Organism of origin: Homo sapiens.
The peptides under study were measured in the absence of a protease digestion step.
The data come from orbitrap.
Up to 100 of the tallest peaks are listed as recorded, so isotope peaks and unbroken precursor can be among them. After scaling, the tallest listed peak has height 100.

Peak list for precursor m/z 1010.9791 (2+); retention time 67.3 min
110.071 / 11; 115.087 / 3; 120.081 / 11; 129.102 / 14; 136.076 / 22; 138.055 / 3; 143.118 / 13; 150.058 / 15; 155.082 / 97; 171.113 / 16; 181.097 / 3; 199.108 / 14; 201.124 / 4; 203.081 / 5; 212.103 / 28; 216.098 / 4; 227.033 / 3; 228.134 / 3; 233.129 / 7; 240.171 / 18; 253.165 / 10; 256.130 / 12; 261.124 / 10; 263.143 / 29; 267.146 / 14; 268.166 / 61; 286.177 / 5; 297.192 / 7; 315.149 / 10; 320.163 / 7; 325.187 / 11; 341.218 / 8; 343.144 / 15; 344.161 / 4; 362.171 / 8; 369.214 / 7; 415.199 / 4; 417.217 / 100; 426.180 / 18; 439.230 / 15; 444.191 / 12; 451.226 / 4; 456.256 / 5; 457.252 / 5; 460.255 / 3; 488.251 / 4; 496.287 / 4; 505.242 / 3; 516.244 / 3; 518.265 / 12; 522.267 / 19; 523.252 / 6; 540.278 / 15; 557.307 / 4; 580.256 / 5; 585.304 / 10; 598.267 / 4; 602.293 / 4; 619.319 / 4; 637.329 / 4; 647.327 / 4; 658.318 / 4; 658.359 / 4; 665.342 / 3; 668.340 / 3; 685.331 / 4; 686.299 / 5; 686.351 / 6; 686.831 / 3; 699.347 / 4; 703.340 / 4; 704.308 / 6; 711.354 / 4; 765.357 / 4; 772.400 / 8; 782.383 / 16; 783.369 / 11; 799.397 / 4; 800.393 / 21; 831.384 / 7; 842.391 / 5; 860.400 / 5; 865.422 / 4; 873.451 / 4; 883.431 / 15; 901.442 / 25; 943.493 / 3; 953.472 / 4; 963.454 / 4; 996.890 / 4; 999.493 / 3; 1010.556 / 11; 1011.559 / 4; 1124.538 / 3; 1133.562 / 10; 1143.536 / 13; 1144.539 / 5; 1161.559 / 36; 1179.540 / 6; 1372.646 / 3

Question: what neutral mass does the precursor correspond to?
Neutral mass = 2 × (m/z − 1.00728) = 2019.944 Da.

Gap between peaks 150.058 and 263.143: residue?
Gap 113.085: leucine or isoleucine (L/I), residue mass 113.084.

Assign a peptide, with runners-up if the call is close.
1. TPYPGGLNTPYPGGMTPGLM (almost certain, 99%)

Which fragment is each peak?
* 150.058 = y1
* 263.143 = y2
* 320.163 = y3
* 417.217 = y4
* 518.265 = y5
* 860.400 = y9
* 199.108 = b2
* 362.171 = b3
* 516.244 = b5
* 686.351 = b7
* 800.393 = b8
* 901.442 = b9
* 1161.559 = b11
* 1372.646 = b14
* 842.391 = y9-H2O
* 181.097 = b2-H2O
* 344.161 = b3-H2O
* 668.340 = b7-H2O
* 782.383 = b8-H2O
* 783.369 = b8-NH3
* 883.431 = b9-H2O
* 171.113 = a2
* 488.251 = a5
* 658.359 = a7
* 772.400 = a8
* 873.451 = a9
* 1133.562 = a11
* 212.103 = int PGG
* 228.134 = int GGL
* 256.130 = int TPG
* 268.166 = int PGL
* 325.187 = int PGGL
* 343.144 = int PGGM
* 369.214 = int TPGL
* 415.199 = int PYPG
* 439.230 = int PGGLN
* 444.191 = int PGGMT
* 540.278 = int PGGLNT
* 585.304 = int PYPGGL
* 136.076 = Y immonium

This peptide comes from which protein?
Pre-mRNA-processing factor 6 (PRPF6, O94906), residues 212 to 231.

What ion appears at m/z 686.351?
m/z 686.351 is b7: the first 7 residues (TPYPGGL), charge 1+.

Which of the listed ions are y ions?
y1, y2, y3, y4, y5 and y9.

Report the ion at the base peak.
The signal at m/z 417.217 is annotated y4: the last 4 residues (PGLM), charge 1+.